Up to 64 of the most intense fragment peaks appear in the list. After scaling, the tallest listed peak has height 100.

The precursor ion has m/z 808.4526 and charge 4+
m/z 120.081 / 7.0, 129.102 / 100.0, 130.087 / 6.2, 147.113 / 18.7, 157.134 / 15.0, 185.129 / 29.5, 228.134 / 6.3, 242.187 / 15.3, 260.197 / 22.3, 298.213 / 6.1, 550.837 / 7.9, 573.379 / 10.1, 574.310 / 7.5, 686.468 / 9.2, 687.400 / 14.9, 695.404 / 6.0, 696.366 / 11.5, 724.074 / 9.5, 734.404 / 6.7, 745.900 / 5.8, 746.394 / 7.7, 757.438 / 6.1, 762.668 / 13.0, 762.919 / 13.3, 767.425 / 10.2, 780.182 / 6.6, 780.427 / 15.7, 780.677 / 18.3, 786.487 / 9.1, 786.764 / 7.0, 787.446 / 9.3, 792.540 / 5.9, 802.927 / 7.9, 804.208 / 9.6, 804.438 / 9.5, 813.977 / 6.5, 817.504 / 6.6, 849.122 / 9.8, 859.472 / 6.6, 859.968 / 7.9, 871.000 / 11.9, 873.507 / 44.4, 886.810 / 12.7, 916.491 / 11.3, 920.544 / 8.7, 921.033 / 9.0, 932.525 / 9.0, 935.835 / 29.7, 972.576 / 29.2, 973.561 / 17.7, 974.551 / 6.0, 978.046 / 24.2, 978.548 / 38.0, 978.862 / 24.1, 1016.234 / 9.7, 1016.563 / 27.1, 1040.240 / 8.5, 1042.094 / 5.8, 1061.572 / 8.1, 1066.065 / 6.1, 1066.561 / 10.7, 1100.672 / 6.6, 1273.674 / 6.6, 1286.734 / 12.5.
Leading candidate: IALKFLMDESKDVNINIGEKVSVLNAEIK, 99%
Formula: C144H244N36O45S | Precursor mass error: +5.6 ppm | Share of listed intensity explained: 81% | Protein: S-layer protein (slp, Q6M088) | Species: Methanococcus maripaludis | Precursor neutral mass: 3229.781 Da
Annotation: 120.08 [imm(F)], 129.10 [y1-H2O], 130.09 [y1-NH3], 147.11 [y1], 157.13 [a2], 185.13 [b2], 228.13 [internal-NI], 242.19 [y2-H2O], 260.20 [y2], 298.21 [b3], 550.84 [y10++], 573.38 [b5], 686.47 [b6], 687.40 [y6], 696.37 [b12++], 724.07 [y20+++], 745.90 [b13++], 757.44 [y14++], 780.18 [y28++++], 780.43 [y28++++ 13C], 780.68 [y28++++ 13C2], 786.49 [y7], 786.76 [b21+++], 802.93 [b14++], 813.98 [y15++], 817.50 [b7], 849.12 [y23+++], 859.47 [b15++], 859.97 [b15++ 13C], 871.00 [y16++], 873.51 [y8], 886.81 [y24+++], 916.49 [b16++], 920.54 [y17++], 932.53 [b8], 935.84 [y25+++], 972.58 [y9], 978.05 [y18++], 978.55 [y18++ 13C], 1016.23 [y27+++], 1016.56 [y27+++ 13C], 1042.09 [y19++], 1061.57 [b9], 1066.07 [b19++], 1066.56 [b19++ 13C], 1100.67 [y10], 1286.73 [y12]

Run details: Species listed for the study: Nitratidesulfovibrio vulgaris str. Hildenborough and Methanococcus maripaludis S2. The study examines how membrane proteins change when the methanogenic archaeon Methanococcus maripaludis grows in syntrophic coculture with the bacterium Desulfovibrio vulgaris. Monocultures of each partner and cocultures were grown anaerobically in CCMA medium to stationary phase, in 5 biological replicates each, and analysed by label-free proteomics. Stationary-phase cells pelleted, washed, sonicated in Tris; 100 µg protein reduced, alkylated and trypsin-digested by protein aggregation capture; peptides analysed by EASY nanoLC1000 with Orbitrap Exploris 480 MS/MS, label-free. Sample conditions: treatment: monoculture; material: whole cells; medium: CCMA medium, anaerobic, 37 °C; time: stationary phase. Protease used: trypsin. Fragmentation was carried out by HCD, with Orbitrap Exploris 480 as the instrument.